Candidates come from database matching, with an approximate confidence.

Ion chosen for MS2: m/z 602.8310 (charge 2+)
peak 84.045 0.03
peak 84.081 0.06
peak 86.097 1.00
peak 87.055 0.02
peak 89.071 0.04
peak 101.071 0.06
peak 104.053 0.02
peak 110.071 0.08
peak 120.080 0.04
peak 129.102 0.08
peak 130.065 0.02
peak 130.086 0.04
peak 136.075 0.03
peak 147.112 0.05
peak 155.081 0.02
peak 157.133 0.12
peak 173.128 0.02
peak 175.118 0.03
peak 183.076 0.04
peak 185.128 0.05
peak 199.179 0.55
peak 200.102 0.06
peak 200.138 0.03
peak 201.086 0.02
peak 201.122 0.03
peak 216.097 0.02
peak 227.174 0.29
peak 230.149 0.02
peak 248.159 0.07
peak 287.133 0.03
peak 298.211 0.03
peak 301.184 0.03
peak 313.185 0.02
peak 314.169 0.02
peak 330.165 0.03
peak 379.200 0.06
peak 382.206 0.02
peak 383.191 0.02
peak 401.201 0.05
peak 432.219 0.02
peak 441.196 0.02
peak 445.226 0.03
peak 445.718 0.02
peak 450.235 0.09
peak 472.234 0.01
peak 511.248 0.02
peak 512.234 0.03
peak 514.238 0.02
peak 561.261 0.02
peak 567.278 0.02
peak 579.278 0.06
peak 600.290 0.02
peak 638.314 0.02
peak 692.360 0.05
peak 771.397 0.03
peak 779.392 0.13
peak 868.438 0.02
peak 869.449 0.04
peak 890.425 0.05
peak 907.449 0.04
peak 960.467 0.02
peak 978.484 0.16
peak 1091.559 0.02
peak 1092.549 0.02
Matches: {"ILAQSLEAMTK": "almost certain"}
Molecular formula: C52H93N13O17S
Calculated monoisotopic mass: 1203.6533 Da
Matched intensity: 84%
Cleavages seen: 9 of 10
Protein match: Pup deamidase/depupylase (dop, A0A0K2GGI6)
Position in protein: 124-134
Order taken from the database: none
Fragment ions: Imm-E-H2O 84.045; Imm-K-NH3 84.081; Imm-L/I 86.097; Imm-Q 101.071; Imm-M 104.053; y1-H2O 129.102; y1-NH3 130.086; y1 147.112; internal LA-CO 157.133; internal SL-CO 173.128; internal EA-H2O 183.076; internal LA 185.128; a2 199.179; internal AQ 200.102; internal EA 201.086; internal SL 201.122; internal QS 216.097; b2 227.174; y2-H2O 230.149; y2 248.159; internal AQS 287.133; b3 298.211; internal LAQ 313.185; internal LEA 314.169; internal SLE 330.165; y3 379.200; internal SLEA 401.201; y8-H2O++ 445.226; y8-NH3++ 445.718; y4 450.235; y5-H2O 561.261; y5 579.278; y6 692.360; y7 779.392; y8-NH3 890.425; y8 907.449; y9 978.484

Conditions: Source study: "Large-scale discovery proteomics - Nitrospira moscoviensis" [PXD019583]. Material from Nitrospira moscoviensis was analysed. Recorded for this sample: run type: fraction series; strain: M-1; genome: NZ_CP011801.1; material: cells; medium: NOB mineral salts medium with nitrite; setting: membrane bioreactor, steady state; extract: soluble protein fraction, high pH reversed-phase fractionated; fraction: high pH fraction 6. The proteins had been digested by trypsin. Acquired on Q Exactive.